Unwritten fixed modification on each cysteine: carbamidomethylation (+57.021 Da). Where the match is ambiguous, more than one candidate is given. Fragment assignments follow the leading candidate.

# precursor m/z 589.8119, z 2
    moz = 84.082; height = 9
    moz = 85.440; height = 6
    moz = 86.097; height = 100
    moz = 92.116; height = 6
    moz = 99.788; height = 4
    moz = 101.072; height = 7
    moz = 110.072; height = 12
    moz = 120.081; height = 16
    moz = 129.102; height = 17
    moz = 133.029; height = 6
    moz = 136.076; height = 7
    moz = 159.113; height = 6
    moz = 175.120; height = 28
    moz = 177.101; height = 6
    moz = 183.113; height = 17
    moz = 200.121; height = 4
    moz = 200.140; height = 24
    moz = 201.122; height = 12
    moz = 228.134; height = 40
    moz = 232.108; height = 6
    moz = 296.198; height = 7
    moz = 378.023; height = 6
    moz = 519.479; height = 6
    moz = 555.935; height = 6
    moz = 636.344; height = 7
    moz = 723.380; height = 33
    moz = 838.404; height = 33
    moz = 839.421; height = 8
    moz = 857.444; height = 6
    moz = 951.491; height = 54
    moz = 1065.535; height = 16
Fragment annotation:
imm L/I	86.097
imm Y	136.076
y1	175.120
a2	200.140
b2	228.134
y5	636.344
y6	723.380
y7	838.404
y8	951.491
y9	1065.535
Plausible peptides:
#1 INIDSNALYR	99%
Modified residues: none
Calculated mass: 1177.6091 Da
From protein: Succinate--CoA ligase [ADP-forming] subunit beta (sucC, P53593)
Position in protein: 216-225
Protein's organism: Pseudomonas aeruginosa
Precursor neutral mass: 1177.609 Da
Order taken from the database: N6-Y9

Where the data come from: Organism: Pseudomonas aeruginosa BWHPSA046. Conditions of this sample: strain: PAO1; material: total cell lysate; extract: streptavidin enrichment of desthiobiotin-clicked proteins. The proteins were cleaved with trypsin. Spectra were acquired on Q Exactive Plus. Multiply charged fragments may be listed at their singly charged m/z, since the data were charge-deconvoluted.